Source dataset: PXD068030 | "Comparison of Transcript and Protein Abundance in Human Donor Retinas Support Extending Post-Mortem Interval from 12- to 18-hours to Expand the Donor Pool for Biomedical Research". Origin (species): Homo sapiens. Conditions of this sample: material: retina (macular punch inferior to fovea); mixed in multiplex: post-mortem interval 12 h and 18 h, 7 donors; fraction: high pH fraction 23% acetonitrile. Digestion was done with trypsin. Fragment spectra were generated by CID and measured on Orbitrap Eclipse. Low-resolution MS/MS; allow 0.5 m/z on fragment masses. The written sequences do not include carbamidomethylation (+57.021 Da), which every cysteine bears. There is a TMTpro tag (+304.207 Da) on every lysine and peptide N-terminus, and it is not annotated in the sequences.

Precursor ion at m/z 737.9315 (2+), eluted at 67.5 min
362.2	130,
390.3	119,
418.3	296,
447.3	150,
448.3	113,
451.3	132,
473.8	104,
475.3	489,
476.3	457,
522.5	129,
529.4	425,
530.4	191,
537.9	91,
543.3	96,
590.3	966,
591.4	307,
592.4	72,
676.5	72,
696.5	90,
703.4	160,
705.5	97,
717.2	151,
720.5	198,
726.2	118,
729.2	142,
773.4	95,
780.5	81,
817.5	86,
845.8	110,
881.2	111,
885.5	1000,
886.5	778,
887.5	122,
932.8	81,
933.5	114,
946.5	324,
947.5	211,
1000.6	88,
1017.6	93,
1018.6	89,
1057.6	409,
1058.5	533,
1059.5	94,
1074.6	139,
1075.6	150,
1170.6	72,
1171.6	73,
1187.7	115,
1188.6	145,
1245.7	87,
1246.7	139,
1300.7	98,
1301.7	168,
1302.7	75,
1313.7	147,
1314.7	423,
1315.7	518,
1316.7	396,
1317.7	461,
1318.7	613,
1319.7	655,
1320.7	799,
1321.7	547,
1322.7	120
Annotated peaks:
y5: 529.4
y8 +LNE: 885.5
y10 +GD: 1057.6
b1 +L: 418.3
b2 +G: 475.3
b3 +D: 590.3
b4 +L: 703.4
b5 +N: 817.5
b6 +E: 946.5
b7 +A: 1017.6
b8 +G: 1074.6
b9 +I: 1187.7
b10 +L: 1300.7
b9-17: 1170.6
a1: 390.3
a2: 447.3
y5 M+1: 530.4
b3 M+1: 591.4
b6 M+1: 947.5
Best hit: LGDLNEAGILR (0.99)
Modifications: only the fixed ones
Molecular formula: C58[13C]7H112N16[15N]2O20
Monoisotopic mass: 1473.8476 Da
Precursor error: +0.6 ppm
Matched intensity: 36%
Bond coverage: 10 of 10
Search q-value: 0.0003
From protein: Unconventional myosin-VIIa (MYO7A, Q13402)
Location: 73-83
Protein's organism: Homo sapiens
Observed mass: 1473.848 Da
Residues the ladder does not order: none